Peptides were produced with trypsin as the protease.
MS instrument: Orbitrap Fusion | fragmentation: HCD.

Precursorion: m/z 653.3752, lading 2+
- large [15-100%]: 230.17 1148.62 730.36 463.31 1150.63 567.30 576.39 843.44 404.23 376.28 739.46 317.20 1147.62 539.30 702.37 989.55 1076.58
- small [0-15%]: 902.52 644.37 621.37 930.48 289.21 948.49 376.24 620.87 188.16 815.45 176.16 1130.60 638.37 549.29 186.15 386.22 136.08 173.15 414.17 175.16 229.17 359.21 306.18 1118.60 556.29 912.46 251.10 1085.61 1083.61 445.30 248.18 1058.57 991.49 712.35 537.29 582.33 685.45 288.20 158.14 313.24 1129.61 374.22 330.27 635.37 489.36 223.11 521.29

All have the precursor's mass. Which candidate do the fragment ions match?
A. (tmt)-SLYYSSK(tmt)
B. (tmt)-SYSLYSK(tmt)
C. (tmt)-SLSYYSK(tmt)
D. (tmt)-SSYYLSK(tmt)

D
Matching the b and y ions to the spectrum gives 6 for A, 8 for B, 6 for C and 12 for D.

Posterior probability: 99%
Assigned peaks:
imm Y	136.08
internal-SY-CO	223.11
intact tag	230.17
internal-SY	251.10
a1	289.21
b1	317.20
a2	376.24
y1	376.28
b2-H2O	386.22
b2	404.23
internal-SYY	414.17
y2-H2O	445.30
y2	463.31
a3	539.30
b3-H2O	549.29
b3	567.30
y3	576.39
p-H2O++	644.37
a4	702.37
b4-H2O	712.35
b4	730.36
y4	739.46
a5	815.45
b5	843.44
y5	902.52
b6-H2O	912.46
b6	930.48
y6	989.55